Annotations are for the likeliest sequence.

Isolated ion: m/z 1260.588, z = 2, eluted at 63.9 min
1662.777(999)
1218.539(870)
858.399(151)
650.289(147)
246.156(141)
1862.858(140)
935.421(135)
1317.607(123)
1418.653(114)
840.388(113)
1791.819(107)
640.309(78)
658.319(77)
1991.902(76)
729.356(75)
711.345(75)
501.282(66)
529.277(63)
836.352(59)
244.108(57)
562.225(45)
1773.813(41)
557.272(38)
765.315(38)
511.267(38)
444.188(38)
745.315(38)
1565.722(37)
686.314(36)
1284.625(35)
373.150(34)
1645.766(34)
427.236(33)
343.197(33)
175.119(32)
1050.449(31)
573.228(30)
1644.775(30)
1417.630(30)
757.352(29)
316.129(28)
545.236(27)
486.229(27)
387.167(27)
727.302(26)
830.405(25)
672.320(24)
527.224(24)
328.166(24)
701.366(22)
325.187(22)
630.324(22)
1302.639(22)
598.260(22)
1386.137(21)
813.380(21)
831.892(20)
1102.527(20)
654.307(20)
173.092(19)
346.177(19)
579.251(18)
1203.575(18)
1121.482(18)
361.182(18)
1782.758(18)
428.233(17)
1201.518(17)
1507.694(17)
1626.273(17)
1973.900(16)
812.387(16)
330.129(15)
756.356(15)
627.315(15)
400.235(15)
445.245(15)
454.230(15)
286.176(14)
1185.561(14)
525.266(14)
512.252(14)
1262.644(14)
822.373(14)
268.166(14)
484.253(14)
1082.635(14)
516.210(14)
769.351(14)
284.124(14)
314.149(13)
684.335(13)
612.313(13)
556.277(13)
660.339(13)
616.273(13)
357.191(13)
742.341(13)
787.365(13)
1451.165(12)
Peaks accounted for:
173.092  b2
175.119  y1
244.108  internal GW
246.156  y2
268.166  b3-H2O
284.124  internal PAD
286.176  b3
316.129  internal WE
325.187  b4-H2O
328.166  internal PFT-H2O
330.129  internal EAE
343.197  b4
346.177  internal PFT
357.191  internal LGW
361.182  y3
373.150  internal GWE
387.167  internal WEA
444.188  internal GWEA
445.245  internal PFTV
454.230  internal PADVA
501.282  a5
511.267  b5-H2O
516.210  internal WEAE
529.277  b5
562.225  y4-NH3
579.251  y4
630.324  a6
640.309  b6-H2O
650.289  y5
658.319  b6
701.366  a7
711.345  b7-H2O
729.356  b7
765.315  y6
830.405  a8
831.892  y15++
836.352  y7
840.388  b8-H2O
858.399  b8
935.421  y8
1050.449  y9
1102.527  b10
1121.482  y10
1185.561  b11-H2O
1201.518  y11-NH3
1203.575  b11
1218.539  y11
1284.625  b12-H2O
1302.639  b12
1317.607  y12
1418.653  y13
1565.722  y14
1644.775  y15-H2O
1645.766  y15-H2O isotope
1662.777  y15
1773.813  y16-H2O
1791.819  y16
1862.858  y17
1973.900  y18-H2O
1991.902  y18
Top candidate: TALGWEAEPFTVPADVADAW[Dioxidation]DAR
Confidence: 90%
Modifications: dioxidation on W20
Calculated monoisotopic mass: 2519.1605 Da
Share of listed intensity explained: 85%
Backbone bonds with an ion: 21 of 22

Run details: Sample: Cupriavidus necator H16. Recorded for this sample: strain: H16 (DSM 428); genome: GCA_000009285.2; material: whole cells; setting: chemostat steady state; medium: minimal medium, ammonium limitation (fructose carbon source); dilution rate: 0.25 per hour. Proteins were digested with trypsin. Recorded with HCD fragmentation (instrument: Q Exactive HF).